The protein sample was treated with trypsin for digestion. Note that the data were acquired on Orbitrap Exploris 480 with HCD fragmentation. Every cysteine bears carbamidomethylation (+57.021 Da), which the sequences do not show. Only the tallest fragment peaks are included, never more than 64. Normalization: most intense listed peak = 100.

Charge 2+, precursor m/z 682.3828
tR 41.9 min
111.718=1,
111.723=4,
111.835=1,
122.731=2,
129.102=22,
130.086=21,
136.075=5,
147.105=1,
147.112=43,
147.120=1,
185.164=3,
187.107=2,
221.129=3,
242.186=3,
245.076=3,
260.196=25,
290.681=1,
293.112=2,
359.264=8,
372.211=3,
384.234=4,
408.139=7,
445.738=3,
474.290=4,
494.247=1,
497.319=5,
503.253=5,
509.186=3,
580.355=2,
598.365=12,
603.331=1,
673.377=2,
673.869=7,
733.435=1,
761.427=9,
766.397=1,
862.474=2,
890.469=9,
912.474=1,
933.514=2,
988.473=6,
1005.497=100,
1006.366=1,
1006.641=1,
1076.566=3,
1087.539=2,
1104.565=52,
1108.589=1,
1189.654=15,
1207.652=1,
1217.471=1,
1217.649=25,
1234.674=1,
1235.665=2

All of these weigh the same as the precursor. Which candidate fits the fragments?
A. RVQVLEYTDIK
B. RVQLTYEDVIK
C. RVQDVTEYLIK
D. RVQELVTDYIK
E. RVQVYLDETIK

B, which is RVQLTYEDVIK. How many b and y ions does each candidate match? 7 for A, 18 for B, 7 for C, 7 for D and 7 for E.

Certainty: 99%
Matched peaks:
1005.497 → b8
1104.565 → b9
147.112 → y1
1217.649 → b10
260.196 → y2
129.102 → y1-H2O
130.086 → y1-NH3
1189.654 → a10
598.365 → b5
761.427 → b6
890.469 → b7
359.264 → y3
673.869 → parent-NH3 2+
408.139 → internal YED
988.473 → b8-NH3
497.319 → b4
136.075 → Y immonium
503.253 → b8 2+
474.290 → y4
384.234 → b3
242.186 → y2-H2O
1076.566 → a9
372.211 → b6-H2O 2+
245.076 → internal ED
509.186 → internal TYED
445.738 → b7 2+
673.377 → parent-H2O 2+
1087.539 → b9-NH3
580.355 → b5-H2O
862.474 → a7
293.112 → internal YE
494.247 → b8-H2O 2+
766.397 → y6
290.681 → b5-H2O 2+
733.435 → a6
603.331 → y5
1108.589 → y9
1207.652 → y10